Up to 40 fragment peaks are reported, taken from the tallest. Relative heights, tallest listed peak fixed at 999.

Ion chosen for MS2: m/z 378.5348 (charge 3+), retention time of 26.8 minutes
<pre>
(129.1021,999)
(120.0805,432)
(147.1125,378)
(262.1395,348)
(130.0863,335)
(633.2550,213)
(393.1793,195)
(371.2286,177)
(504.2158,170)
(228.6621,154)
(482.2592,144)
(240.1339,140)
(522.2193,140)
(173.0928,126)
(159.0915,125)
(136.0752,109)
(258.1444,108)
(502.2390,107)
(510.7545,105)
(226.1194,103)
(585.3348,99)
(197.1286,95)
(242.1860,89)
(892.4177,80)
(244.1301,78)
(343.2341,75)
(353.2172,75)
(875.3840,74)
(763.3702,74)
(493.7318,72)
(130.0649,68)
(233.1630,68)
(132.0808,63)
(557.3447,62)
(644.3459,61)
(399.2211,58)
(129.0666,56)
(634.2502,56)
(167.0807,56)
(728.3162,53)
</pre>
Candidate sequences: {"LKELQEMDK": "99%"}
Molecular formula: C48H84N12O17S
Calculated monoisotopic mass: 1132.5798 Da
Mass error: +2.4 ppm
Explained intensity: 64%
Bond coverage: 7 of 8
From protein: Rho GDP-dissociation inhibitor 2 (ARHGDIB, P52566)
Organism: Homo sapiens
Termini: one end was not made by the enzyme
Order not shown by the fragments: L4-Q5
Annotation:
mz,ion
129.1021,y1-H2O
130.0863,y1-NH3
147.1125,y1
240.1339,int KE-H2O
242.1860,b2
244.1301,y2-H2O
258.1444,int KE
262.1395,y2
343.2341,a3
353.2172,b3-H2O
371.2286,b3
393.1793,y3
502.2390,y8-NH3++
504.2158,y4-H2O
510.7545,y8++
522.2193,y4
633.2550,y5-NH3
763.3702,y6
875.3840,y7-NH3

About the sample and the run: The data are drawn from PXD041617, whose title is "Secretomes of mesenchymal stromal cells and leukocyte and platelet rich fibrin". Species of origin: Homo sapiens. Recorded for this sample: material: L-PRF conditioned medium; extract: conditioned medium, 3 kDa ultrafiltration. Proteolytic enzyme: trypsin. The spectra come from LTQ Orbitrap Elite, and fragmentation was by HCD.